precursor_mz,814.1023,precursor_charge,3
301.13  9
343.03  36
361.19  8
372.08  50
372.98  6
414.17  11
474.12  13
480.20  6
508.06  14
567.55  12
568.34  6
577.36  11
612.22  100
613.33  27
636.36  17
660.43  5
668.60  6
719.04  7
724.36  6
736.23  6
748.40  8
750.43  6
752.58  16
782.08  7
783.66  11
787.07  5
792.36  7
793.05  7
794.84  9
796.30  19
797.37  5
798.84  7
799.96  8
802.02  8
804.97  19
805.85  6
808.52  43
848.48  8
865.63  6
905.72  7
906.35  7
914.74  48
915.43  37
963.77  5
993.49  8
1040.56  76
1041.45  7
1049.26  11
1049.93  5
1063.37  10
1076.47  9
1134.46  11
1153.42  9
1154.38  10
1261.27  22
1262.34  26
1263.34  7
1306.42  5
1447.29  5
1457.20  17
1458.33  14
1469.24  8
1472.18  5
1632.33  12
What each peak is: {"343.03": "y3", "414.17": "y4", "612.22": "y6", "993.49": "y10", "1306.42": "y13", "301.13": "b1", "372.08": "b2", "848.48": "b7", "1063.37": "b9", "1134.46": "b10", "1262.34": "b11", "660.43": "b12++", "724.36": "b13++", "865.63": "b16++", "914.74": "b17++", "1049.26": "b20++", "1040.56": "b20-H2O++", "372.98": "b2 M+1", "613.33": "y6 M+1", "1263.34": "b11 M+1"}
Best hit: [+229.1629]-AAPPPGQSQAQGQGQPVPTAPAR
Estimated confidence: 99%
Molecular formula: C102[13C]4H171N32[15N]O33; Monoisotopic mass: 2439.2822 Da; Precursor error: +1.2 ppm; Bonds covered: 12 of 22; Stretches of unproven order: P3-Q7, S8-Q9, G14-P16, P18-T19, P21-R23

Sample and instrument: Species listed for the study: Homo sapiens and Mus musculus. Sample conditions: material: hippocampus; tmt channels: Ubqln2 knockout and wild type littermates mixed; method: TMT10-plex SPS-MS3, Orbitrap Fusion; fraction: 9. The digest was prepared with trypsin. Fragmentation type: CID. Fragment m/z values are accurate only to about 0.5.